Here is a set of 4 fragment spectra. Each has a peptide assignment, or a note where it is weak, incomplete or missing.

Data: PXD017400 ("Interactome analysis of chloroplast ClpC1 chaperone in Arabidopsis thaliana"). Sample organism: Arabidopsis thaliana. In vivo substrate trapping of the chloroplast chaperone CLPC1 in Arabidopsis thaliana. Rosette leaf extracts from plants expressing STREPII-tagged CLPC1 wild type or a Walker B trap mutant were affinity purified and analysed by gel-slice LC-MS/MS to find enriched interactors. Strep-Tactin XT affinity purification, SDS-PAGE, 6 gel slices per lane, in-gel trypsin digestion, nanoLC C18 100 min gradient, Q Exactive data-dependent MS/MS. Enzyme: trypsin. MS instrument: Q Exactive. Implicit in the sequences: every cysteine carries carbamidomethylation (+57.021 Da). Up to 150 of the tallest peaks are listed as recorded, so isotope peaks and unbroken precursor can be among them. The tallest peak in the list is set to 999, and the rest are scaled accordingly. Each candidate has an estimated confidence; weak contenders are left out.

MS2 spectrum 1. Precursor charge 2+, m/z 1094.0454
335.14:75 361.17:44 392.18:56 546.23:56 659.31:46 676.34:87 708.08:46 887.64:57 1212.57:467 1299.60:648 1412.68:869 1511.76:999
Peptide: DLYGNIVLSGGTTMFSGIADR
Certainty: very likely
What each peak is:
| m/z | ion |
|---|---|
| 676.34 | b6 |
| 1212.57 | y12 |
| 1299.60 | y13 |
| 1412.68 | y14 |
| 1511.76 | y15 |

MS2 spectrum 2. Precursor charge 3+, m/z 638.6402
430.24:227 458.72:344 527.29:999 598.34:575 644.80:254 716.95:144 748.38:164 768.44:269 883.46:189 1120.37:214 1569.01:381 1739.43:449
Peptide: HGSYDKLDDDGLAPPGTR
Certainty: very likely
What each peak is:
| m/z | ion |
|---|---|
| 430.24 | y4 |
| 458.72 | b8 2+ |
| 527.29 | y5 |
| 598.34 | y6 |
| 768.44 | y8 |
| 883.46 | y9 |

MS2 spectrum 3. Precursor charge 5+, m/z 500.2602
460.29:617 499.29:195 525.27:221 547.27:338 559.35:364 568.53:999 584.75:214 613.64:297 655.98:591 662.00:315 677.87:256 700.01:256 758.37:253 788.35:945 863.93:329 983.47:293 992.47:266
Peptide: IISSIEQKEESRGNDDHVTAIR
Certainty: toss-up
What each peak is:
| m/z | ion |
|---|---|
| 460.29 | y4 |
| 499.29 | internal IEQK |
| 559.35 | y5 |
| 662.00 | y17 3+ |
| 863.93 | y15 2+ |
| 983.47 | y17-H2O 2+ |
| 992.47 | y17 2+ |

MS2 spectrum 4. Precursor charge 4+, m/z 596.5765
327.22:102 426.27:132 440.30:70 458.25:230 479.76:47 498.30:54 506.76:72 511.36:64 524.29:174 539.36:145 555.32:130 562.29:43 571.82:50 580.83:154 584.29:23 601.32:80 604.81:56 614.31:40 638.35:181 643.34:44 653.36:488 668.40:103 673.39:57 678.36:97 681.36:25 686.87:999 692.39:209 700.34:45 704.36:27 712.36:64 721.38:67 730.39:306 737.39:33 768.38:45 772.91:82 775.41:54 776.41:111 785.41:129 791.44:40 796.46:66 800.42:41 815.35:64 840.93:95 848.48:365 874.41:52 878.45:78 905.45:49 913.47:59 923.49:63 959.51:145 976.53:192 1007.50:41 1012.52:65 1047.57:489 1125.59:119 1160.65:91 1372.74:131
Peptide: VLVNIEQQSPDIAQGVHGHLTK
Certainty: near certain
What each peak is:
| m/z | ion |
|---|---|
| 426.27 | b4 |
| 458.25 | y13 3+ |
| 479.76 | y9-H2O 2+ |
| 498.30 | y4 |
| 511.36 | a5 |
| 524.29 | y10 2+ |
| 539.36 | b5 |
| 555.32 | y5 |
| 571.82 | y11-H2O 2+ |
| 580.83 | y11 2+ |
| 638.35 | y12 2+ |
| 653.36 | y18 3+ |
| 668.40 | b6 |
| 678.36 | y13-NH3 2+ |
| 686.87 | y13 2+ |
| 692.39 | y6 |
| 721.38 | y14-H2O 2+ |
| 730.39 | y14 2+ |
| 785.41 | y15-H2O 2+ |
| 791.44 | y7 |
| 796.46 | b7 |
| 848.48 | y8 |
| 959.51 | y9-NH3 |
| 976.53 | y9 |
| 1047.57 | y10 |
| 1160.65 | y11 |
| 1372.74 | y13 |